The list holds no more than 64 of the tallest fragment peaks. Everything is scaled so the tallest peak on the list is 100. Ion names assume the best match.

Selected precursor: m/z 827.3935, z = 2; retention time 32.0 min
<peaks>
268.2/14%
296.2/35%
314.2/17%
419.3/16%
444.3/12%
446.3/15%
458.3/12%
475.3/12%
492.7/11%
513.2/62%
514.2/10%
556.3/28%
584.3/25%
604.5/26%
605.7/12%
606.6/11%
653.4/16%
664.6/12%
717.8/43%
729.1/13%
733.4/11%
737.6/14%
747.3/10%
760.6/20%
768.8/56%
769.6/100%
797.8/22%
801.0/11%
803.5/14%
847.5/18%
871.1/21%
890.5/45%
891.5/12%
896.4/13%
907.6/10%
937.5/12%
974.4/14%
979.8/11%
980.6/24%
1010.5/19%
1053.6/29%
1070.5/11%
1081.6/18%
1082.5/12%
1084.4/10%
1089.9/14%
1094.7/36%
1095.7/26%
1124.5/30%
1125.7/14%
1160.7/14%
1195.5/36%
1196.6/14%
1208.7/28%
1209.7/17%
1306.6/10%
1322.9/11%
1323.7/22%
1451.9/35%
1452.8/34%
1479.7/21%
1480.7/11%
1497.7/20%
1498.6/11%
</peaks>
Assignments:
mz,ion
296.2,b3-H2O
314.2,b3
458.3,y4-NH3
475.3,y4
513.2,b5
514.2,b5 iso1
556.3,a6
584.3,b6
604.5,y5
733.4,y6
747.3,b7
907.6,y8
1070.5,y9
1124.5,y10-NH3
1125.7,y10-NH3 iso1
1195.5,y11-NH3
1196.6,y11-NH3 iso1
1306.6,b13-NH3
1323.7,b13 or y12-NH3
1479.7,b14
1480.7,b14 iso1
Candidates, best first:
* (+42.01)-ATVQAAYSSEESGRR [99%]
Mods: acetylation on the N-terminus
Theoretical neutral mass: 1652.7754 Da
Mass error: -1.8 ppm
Backbone bonds with an ion: 8 of 14

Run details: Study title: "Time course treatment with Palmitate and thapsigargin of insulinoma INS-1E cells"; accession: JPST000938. Sampled organism(s): Rattus rattus. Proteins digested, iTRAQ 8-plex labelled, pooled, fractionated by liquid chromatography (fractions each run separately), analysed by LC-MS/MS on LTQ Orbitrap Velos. Conditions of this sample: material: INS-1E insulinoma cells; strain: INS-1E. Digest: trypsin. Spectra were acquired by CID fragmentation; the instrument was LTQ Orbitrap Velos. Fragment m/z values are accurate only to about 0.5.